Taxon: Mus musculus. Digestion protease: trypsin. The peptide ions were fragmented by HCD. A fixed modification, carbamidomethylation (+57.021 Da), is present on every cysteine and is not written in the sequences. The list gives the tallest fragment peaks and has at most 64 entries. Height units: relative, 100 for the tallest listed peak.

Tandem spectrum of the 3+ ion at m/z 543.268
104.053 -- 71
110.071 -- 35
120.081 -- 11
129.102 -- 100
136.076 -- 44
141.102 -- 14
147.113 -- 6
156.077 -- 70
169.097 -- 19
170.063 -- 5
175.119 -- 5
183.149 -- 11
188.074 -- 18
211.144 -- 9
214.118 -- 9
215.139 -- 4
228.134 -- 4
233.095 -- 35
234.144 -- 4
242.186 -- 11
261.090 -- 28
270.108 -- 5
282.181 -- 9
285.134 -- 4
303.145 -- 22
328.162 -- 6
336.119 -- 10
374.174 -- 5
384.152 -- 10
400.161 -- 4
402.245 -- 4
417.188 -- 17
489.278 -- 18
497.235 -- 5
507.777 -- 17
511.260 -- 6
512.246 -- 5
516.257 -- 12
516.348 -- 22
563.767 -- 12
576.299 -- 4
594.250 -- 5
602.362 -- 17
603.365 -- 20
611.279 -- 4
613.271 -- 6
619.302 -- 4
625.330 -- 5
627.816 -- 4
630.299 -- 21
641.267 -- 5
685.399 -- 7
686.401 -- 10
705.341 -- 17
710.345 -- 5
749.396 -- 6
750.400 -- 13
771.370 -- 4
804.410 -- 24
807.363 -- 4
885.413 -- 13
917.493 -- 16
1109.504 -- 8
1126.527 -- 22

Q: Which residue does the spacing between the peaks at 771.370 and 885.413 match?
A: Gap: 114.043 | Match: asparagine (N) | Residue mass: 114.043

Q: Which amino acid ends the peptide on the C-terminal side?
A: Histidine, H.

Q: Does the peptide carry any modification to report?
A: None to report.

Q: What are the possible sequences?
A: MELKPGDNLNVNFH [99%]

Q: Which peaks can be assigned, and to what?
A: {"immonium M": 104.053, "immonium H": 110.071, "immonium F": 120.081, "y1": 156.077, "int NV": 214.118, "int NL": 228.134, "a2": 233.095, "int LK": 242.186, "b2": 261.090, "int PGD": 270.108, "y2-H2O": 285.134, "y2": 303.145, "int NVN": 328.162, "b3": 374.174, "int PGDN": 384.152, "y3-NH3": 400.161, "y3": 417.188, "int PGDNL": 497.235, "y4": 516.257, "y10 2+": 563.767, "int PGDNLN": 611.279, "y5-NH3": 613.271, "y11-NH3 2+": 619.302, "y11 2+": 627.816, "y5": 630.299, "b7": 771.370, "b8": 885.413, "y10-NH3": 1109.504, "y10": 1126.527}